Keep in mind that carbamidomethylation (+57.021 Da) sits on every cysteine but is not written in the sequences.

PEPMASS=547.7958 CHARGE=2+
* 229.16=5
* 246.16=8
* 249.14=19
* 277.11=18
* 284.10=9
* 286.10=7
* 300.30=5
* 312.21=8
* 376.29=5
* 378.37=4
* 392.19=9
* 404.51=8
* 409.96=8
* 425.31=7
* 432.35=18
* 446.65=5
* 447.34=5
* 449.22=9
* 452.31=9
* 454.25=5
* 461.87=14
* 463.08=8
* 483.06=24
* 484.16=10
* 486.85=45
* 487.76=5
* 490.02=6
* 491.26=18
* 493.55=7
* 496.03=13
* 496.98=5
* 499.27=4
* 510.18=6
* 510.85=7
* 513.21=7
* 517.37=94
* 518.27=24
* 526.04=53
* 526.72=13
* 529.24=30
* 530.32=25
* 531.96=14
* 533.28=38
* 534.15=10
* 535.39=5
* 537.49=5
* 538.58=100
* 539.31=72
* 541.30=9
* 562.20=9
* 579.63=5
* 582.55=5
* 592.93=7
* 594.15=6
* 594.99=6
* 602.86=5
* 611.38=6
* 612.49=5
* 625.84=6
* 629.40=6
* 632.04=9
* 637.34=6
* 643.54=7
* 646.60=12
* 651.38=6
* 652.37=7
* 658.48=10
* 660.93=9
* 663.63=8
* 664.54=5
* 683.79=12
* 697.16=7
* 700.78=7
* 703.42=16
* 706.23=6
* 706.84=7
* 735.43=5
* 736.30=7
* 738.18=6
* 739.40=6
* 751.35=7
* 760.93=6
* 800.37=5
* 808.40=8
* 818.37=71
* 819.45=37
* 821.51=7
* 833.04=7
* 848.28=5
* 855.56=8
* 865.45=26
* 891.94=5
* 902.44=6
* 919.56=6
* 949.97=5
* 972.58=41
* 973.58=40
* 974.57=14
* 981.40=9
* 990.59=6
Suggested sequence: IYDGITSAVR [99%]
PTMs: none; Error: +0.2 ppm; Intensity explained: 30%; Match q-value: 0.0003; Source protein: Long-chain-fatty-acid--CoA ligase (KP509_33G045300, A0A8T2QQA3); Stretches of unproven order: S7-A8, V9-R10
Annotation: 432.35 is y4, 533.28 is y5, 703.42 is y7, 818.37 is y8, 409.96 is y8++, 981.40 is y9, 491.26 is y9++, 277.11 is b2, 392.19 is b3, 449.22 is b4, 562.20 is b5, 821.51 is b8, 800.37 is y8-H2O, 902.44 is b9-H2O, 249.14 is a2, 538.58 is p-H2O++, 534.15 is y5 isotope, 819.45 is y8 isotope

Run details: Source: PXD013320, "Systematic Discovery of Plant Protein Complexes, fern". The sample originates from Ceratopteris richardii. Conditions of this sample: run type: fraction series; material: frond extract; extract: native extract, size exclusion chromatography. Cleaved with trypsin. Acquired on Orbitrap Fusion. Fragments were measured at unit resolution, so match them within 0.5 m/z.